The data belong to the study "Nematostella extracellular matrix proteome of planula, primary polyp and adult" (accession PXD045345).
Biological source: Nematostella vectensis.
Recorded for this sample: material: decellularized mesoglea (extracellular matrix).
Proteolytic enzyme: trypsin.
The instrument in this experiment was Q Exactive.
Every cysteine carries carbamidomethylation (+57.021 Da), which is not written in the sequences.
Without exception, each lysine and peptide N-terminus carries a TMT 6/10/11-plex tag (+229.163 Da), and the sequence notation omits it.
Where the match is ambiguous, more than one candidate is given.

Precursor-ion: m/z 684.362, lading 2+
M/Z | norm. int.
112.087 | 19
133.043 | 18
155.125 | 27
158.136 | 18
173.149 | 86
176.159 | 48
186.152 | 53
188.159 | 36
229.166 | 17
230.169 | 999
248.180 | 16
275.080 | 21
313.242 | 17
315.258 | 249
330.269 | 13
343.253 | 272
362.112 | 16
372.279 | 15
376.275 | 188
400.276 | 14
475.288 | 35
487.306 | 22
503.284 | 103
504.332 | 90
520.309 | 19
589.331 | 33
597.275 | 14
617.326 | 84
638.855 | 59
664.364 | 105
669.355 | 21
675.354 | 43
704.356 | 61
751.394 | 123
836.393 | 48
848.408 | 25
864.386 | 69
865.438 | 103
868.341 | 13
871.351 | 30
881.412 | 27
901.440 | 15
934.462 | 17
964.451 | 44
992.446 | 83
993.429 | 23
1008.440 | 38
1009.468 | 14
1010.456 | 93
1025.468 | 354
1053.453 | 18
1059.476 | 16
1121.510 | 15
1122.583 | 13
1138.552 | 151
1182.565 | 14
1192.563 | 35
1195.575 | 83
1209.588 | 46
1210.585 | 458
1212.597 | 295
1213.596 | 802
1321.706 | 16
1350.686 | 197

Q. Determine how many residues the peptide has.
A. The peptide has 7 residues.

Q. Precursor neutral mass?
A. A neutral mass of 1366.709 Da follows from (m/z − 1.00728) × 2.

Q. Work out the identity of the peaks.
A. 133.043 -> C(cam) immonium, 230.169 -> cleaved tag, 315.258 -> a(1), 343.253 -> b(1), 362.112 -> internal CNS, 376.275 -> y(1), 475.288 -> a(2), 487.306 -> y(2)-NH3, 503.284 -> b(2), 504.332 -> y(2), 589.331 -> a(3), 617.326 -> b(3), 664.364 -> y(3), 675.354 -> p-H2O 2+, 704.356 -> b(4), 751.394 -> y(4), 836.393 -> a(5), 848.408 -> y(5)-NH3, 864.386 -> b(5), 865.438 -> y(5), 964.451 -> a(6), 992.446 -> b(6), 1008.440 -> y(6)-NH3, 1025.468 -> y(6)

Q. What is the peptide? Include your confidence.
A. ICNSCQK
Confidence: 0.99

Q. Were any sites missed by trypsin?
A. None were missed.

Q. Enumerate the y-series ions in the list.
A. y1, y2, y3, y4, y5 and y6.

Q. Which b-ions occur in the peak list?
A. b1, b2, b3, b4, b5 and b6.